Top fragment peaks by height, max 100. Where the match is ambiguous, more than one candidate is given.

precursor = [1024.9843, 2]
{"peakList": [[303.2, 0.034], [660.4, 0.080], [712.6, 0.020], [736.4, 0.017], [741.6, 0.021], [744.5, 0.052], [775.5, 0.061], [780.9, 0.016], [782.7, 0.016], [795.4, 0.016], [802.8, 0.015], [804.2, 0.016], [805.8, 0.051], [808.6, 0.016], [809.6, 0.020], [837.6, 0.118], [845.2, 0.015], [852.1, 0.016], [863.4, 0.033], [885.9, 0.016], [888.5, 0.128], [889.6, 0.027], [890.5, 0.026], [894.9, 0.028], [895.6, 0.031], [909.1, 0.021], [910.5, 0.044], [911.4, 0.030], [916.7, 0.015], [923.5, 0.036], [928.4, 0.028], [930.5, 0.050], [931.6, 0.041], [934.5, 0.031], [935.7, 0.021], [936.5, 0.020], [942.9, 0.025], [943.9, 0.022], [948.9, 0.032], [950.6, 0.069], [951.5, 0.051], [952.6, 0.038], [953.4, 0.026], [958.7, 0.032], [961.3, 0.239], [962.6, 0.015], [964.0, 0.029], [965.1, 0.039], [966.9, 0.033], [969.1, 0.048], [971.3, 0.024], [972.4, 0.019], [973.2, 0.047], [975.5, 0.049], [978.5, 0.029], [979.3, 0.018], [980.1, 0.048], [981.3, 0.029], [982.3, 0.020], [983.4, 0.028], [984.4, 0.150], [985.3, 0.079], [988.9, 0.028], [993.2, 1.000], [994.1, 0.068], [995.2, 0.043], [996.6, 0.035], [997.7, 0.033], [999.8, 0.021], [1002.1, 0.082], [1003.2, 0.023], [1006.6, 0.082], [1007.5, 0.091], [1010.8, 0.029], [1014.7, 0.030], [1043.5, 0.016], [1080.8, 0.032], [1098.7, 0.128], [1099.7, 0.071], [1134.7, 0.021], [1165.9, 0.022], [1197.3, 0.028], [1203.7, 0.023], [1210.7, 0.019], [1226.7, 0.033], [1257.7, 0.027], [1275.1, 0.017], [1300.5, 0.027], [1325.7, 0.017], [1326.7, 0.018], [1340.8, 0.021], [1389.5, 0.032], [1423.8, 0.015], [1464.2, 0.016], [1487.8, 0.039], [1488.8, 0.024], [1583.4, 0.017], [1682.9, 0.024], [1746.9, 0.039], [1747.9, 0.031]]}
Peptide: LM[+15.9949]DADM[+15.9949]NQPILDELDKR (confidence 99%)
Monoisotopic mass: 2047.9554 Da; Protein: Coenzyme A disulfide reductase (cdr, Q99VC0); Position in protein: 186-202; Taxon: Staphylococcus aureus; Precursor neutral mass: 2047.954 Da; Residues the ladder does not order: L1-D3, A4-D5, P9-I10, E13-D15, K16-R17
Assignments: y(2) = 303.2, y(5) = 660.4, y(6) = 775.5, y(7) = 888.5, y(9) = 1098.7, y(10) = 1226.7, y(11) = 1340.8, y(12) = 1487.8, y(12)²⁺ = 744.5, y(14)²⁺ = 837.6, b(15) = 1746.9, b(8)-NH3 = 934.5, b(11)-NH3 = 1257.7, y(7) M+1 = 889.6, y(9) M+1 = 1099.7, y(12) M+1 = 1488.8, b(15) M+1 = 1747.9

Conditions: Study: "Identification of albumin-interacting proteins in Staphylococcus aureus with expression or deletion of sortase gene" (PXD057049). The sample comes from Staphylococcus aureus. Sample details: genotype: srtA deletion; treatment: albumin bait; extract: albumin pull-down. For digestion, trypsin was used. The spectra come from LTQ Orbitrap Elite, and fragmentation was by CID. Low-resolution MS/MS; allow 0.5 m/z on fragment masses.